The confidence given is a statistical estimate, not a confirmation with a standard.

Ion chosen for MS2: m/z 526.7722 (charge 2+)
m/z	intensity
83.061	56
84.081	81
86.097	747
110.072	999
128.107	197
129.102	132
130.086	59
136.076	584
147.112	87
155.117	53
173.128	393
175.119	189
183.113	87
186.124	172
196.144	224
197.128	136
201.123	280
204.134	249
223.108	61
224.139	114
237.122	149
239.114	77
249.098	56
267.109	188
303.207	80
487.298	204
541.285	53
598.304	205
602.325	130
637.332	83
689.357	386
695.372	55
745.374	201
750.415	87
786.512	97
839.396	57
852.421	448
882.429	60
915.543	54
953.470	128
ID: VTYSDALQR
ID confidence: 0.99
Modifications: none
Formula: C45H73N13O16
Matched intensity: 46%
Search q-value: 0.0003
Precursor neutral mass: 1051.530 Da
Order not fixed by the main ion series: A6-Q8
Peaks accounted for:
| m/z | ion |
|---|---|
| 175.119 | y1 +R |
| 487.298 | y4 +ALQ |
| 602.325 | y5 +D |
| 689.357 | y6 +S |
| 852.421 | y7 +Y |
| 953.470 | y8 +T |
| 201.123 | b2 +VT |
| 183.113 | b2-H2O |
| 173.128 | a2 |
| 86.097 | imm L/I |
| 136.076 | imm Y |

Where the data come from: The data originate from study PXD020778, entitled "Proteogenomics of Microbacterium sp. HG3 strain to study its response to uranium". Source species: Microbacterium sp. Sample details: strain: HG3. Enzyme used for proteolysis: trypsin. Measured on Q Exactive HF.